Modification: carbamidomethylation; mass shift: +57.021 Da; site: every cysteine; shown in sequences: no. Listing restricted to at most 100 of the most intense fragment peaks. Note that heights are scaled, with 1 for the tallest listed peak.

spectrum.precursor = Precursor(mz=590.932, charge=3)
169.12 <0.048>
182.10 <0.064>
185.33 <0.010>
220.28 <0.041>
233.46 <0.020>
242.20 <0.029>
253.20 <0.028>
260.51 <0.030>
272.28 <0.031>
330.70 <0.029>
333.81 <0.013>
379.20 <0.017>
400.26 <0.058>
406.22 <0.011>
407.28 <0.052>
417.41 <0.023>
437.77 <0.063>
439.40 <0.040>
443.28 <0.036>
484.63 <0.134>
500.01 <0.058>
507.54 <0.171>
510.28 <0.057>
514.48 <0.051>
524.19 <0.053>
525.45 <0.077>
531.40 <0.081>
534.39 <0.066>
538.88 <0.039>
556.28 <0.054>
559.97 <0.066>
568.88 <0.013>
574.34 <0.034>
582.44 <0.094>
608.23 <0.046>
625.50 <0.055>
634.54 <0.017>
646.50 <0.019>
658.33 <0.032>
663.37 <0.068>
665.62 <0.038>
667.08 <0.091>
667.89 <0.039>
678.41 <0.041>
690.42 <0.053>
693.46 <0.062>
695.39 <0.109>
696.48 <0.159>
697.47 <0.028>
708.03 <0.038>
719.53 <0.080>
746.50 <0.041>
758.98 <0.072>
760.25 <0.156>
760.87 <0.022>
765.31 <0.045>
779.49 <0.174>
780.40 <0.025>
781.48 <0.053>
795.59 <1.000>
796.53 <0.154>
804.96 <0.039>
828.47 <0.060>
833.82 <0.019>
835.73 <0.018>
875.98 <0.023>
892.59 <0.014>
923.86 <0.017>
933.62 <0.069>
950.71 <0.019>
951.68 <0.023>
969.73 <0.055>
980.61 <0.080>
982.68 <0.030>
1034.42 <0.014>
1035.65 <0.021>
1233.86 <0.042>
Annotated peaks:
- 182.10: y1+
- 253.20: y2+
- 439.40: y4+
- 510.28: y5+
- 667.08: b11++
- 678.41: y6-H2O+
- 695.39: b12++
- 696.48: y6+
- 697.47: y6+ iso1
- 760.25: b13++
- 795.59: y7+ or b14++
- 892.59: y8+
Top hit: FMDRDDVPVWAGEAY
How sure: 0.99
Calculated mass: 1769.7719 Da
Backbone bonds with an ion: 7 of 14
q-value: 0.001
Protein: Inosineuridine preferring nucleoside hydrolase family protein (ACA1_101060, L8GG65)
Protein positions: 89-103
Protein's organism: Acanthamoeba castellanii
Precursor neutral mass: 1769.774 Da
Specificity: one end was not made by the enzyme
Order not fixed by the main ion series: F1-V7, P8-V9

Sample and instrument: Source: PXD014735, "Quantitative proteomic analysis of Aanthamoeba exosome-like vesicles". Sample source (organism): Acanthamoeba castellanii. Conditions of this sample: strain: ATCC 30010; material: extracellular vesicles from culture supernatant; medium: PYG medium (proteose peptone yeast extract glucose); extract: exosome-like vesicle protein, trypsin digest, desalted. Proteolytic enzyme: trypsin. The spectra come from LTQ Orbitrap, and fragmentation was by CID. MS2 resolution: low (0.5 m/z tolerance).